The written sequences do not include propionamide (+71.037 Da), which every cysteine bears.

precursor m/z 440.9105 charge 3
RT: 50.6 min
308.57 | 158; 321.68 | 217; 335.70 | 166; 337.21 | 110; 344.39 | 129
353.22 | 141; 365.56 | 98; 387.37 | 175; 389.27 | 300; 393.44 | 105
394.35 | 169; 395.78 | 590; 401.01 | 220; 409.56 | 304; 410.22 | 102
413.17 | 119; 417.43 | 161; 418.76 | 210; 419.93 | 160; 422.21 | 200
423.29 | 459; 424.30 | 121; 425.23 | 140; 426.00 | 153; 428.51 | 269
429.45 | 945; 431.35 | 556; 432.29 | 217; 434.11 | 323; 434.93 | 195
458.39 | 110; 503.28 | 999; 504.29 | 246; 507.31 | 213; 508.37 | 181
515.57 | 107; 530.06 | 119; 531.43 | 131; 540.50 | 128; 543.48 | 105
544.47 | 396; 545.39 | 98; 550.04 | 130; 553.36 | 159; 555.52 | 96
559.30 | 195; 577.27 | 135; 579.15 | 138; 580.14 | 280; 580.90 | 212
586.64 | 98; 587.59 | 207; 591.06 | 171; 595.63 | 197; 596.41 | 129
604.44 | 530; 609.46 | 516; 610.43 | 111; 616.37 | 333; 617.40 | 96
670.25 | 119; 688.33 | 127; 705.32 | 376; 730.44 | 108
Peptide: IKDFSNINLEK [firm]
Modified residues: none
Molecular formula: C59H97N15O19
Protein: Iron-dependent hydrogenase (CD630_08930, Q18A87)
Precursor neutral mass: 1319.710 Da
Stretches of unproven order: D3-S5, L9-K11
Peak labels:
308.57 | 158 "?"; 321.68 | 217 "?"; 335.70 | 166 "?"; 337.21 | 110 "?"; 344.39 | 129 "?"
353.22 | 141 "b6++"; 365.56 | 98 "?"; 387.37 | 175 "?"; 389.27 | 300 "y3"; 393.44 | 105 "?"
394.35 | 169 "?"; 395.78 | 590 "?"; 401.01 | 220 "?"; 409.56 | 304 "y7++ or b7++"; 410.22 | 102 "?"
413.17 | 119 "?"; 417.43 | 161 "?"; 418.76 | 210 "?"; 419.93 | 160 "?"; 422.21 | 200 "?"
423.29 | 459 "?"; 424.30 | 121 "?"; 425.23 | 140 "?"; 426.00 | 153 "?"; 428.51 | 269 "?"
429.45 | 945 "?"; 431.35 | 556 "?"; 432.29 | 217 "?"; 434.11 | 323 "?"; 434.93 | 195 "?"
458.39 | 110 "?"; 503.28 | 999 "y4"; 504.29 | 246 "?"; 507.31 | 213 "?"; 508.37 | 181 "?"
515.57 | 107 "?"; 530.06 | 119 "?"; 531.43 | 131 "?"; 540.50 | 128 "y9++"; 543.48 | 105 "?"
544.47 | 396 "?"; 545.39 | 98 "?"; 550.04 | 130 "?"; 553.36 | 159 "?"; 555.52 | 96 "?"
559.30 | 195 "?"; 577.27 | 135 "?"; 579.15 | 138 "?"; 580.14 | 280 "?"; 580.90 | 212 "?"
586.64 | 98 "?"; 587.59 | 207 "?"; 591.06 | 171 "?"; 595.63 | 197 "?"; 596.41 | 129 "?"
604.44 | 530 "y10++"; 609.46 | 516 "?"; 610.43 | 111 "?"; 616.37 | 333 "y5"; 617.40 | 96 "y5 iso1"
670.25 | 119 "?"; 688.33 | 127 "?"; 705.32 | 376 "b6"; 730.44 | 108 "y6"

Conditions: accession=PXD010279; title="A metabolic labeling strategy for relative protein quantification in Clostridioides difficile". The sample material stems from Clostridioides difficile 630. Experimental condition: strain: 630Δerm; material: cells; extract: cytosolic protein fraction; medium: brain heart infusion (BHI) complex medium; time: late exponential phase; internal standard: 15N-labelled cells grown on 15N-CDCM. Protein digestion was performed with trypsin. The spectra come from LTQ Orbitrap Velos, and fragmentation was by CID. Expect fragment mass errors of up to 0.5 m/z.